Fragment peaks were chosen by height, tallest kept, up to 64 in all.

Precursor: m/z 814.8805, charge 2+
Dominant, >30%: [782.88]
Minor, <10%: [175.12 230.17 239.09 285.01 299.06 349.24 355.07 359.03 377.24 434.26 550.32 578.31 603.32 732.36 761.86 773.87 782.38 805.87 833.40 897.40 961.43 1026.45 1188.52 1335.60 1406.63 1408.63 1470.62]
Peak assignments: 175.12 is y1, 230.17 is cleaved tag, 349.24 is a1, 377.24 is b1, 434.26 is b2, 550.32 is a4, 578.31 is b4, 603.32 is y5, 732.36 is y6, 782.88 is parent-CH4SO(2+), 833.40 is b7-CH4SO, 897.40 is b7, 1026.45 is b8, 1188.52 is y12-CH4SO
Shortlist:
1. [TMT6plex]-FGGSM[Oxidation]GDEQSNVR (confidence 99%)
Formula: C63[13C]4H106N19[15N]O25S
Precursor mass error: +0.1 ppm
Share of listed intensity explained: 82%
Observed mass: 1627.746 Da

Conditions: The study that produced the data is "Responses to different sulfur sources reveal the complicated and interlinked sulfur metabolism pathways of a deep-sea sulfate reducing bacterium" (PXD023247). The biological source of the sample is Oceanidesulfovibrio marinus. Experimental condition: run type: fraction series; strain: CS1; material: cells. Digestion was done with trypsin. The instrument was Q Exactive Plus, and the fragmentation method was HCD.